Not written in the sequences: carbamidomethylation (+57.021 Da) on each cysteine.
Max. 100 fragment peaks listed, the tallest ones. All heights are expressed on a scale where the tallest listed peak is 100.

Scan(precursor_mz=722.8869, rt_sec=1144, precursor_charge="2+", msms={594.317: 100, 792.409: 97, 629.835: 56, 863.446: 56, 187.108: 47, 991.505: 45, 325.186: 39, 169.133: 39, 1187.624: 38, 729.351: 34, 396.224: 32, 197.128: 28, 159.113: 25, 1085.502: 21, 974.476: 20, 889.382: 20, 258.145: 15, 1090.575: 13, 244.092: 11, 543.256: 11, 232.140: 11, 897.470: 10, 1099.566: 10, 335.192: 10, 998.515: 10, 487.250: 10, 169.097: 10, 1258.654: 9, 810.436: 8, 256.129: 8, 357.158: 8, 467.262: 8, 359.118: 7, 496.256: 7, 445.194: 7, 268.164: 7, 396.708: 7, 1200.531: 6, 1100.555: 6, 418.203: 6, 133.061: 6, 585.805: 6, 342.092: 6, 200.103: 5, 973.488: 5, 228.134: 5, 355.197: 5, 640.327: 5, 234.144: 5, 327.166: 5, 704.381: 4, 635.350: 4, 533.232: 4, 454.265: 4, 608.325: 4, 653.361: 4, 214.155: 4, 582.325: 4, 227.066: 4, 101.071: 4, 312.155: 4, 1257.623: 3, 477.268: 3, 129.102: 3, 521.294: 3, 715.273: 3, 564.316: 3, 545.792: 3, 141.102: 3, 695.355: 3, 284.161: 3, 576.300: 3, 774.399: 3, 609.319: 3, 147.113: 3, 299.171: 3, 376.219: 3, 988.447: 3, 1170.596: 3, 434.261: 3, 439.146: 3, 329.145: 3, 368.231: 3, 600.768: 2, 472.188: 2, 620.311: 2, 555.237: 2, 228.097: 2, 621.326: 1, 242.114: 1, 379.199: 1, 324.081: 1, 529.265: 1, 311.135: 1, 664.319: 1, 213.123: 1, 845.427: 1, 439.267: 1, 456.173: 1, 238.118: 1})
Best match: SVAPVQAPSSSVTSK (prob. 0.99)
Modifications: none | Molecular formula: C61H105N17O23 | Calculated monoisotopic mass: 1443.7569 Da | Intensity explained: 73% | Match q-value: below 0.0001 | Taxon: Nezara viridula | Order not fixed by the main ion series: S1-V2
Fragment annotation:
101.07 → immonium Q
129.10 → y1-H2O
147.11 → y1
159.11 → a2
169.10 → b2-H2O
169.13 → int. PV-CO
187.11 → b2
197.13 → int. PV
200.10 → int. QA
228.13 → int. VQ
234.14 → y2
238.12 → int. APS-H2O
256.13 → int. APS
258.15 → b3
268.16 → int. VAP
299.17 → int. VQA
325.19 → int. PVQ
335.19 → y3
355.20 → b4
396.22 → int. APVQ
396.71 → y8^2+
434.26 → y4
454.27 → b5
487.25 → y10-H2O^2+
496.26 → y10^2+
521.29 → y5
545.79 → y11^2+
564.32 → b6-H2O
582.33 → b6
585.81 → y12-NH3^2+
594.32 → y12^2+
608.33 → y6
621.33 → y13-NH3^2+
629.84 → y13^2+
635.35 → b7-H2O
653.36 → b7
695.36 → y7
774.40 → y8-H2O
792.41 → y8
863.45 → y9
973.49 → y10-H2O
974.48 → y10-NH3
991.51 → y10
1090.58 → y11
1170.60 → y12-NH3
1187.62 → y12
1258.65 → y13
Probable second peptide in the scan: DQDPVCPVDADGR, charge 2, m/z 722.31; its peaks: y2 232.14, b2 244.09, b3 359.12, y4 418.20, b4 456.17, y5 533.23, b5 555.24, b6 715.27, y7 729.35, y8 889.38, y9 988.45, y10 1085.50, y11 1200.53

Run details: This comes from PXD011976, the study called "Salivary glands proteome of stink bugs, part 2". Taxon: Nezara viridula. Experimental condition: material: salivary glands; sex and stage: mature female; extract: soluble protein extract, trypsin digest. For digestion, trypsin was used. The mass spectrometer was Q Exactive Plus.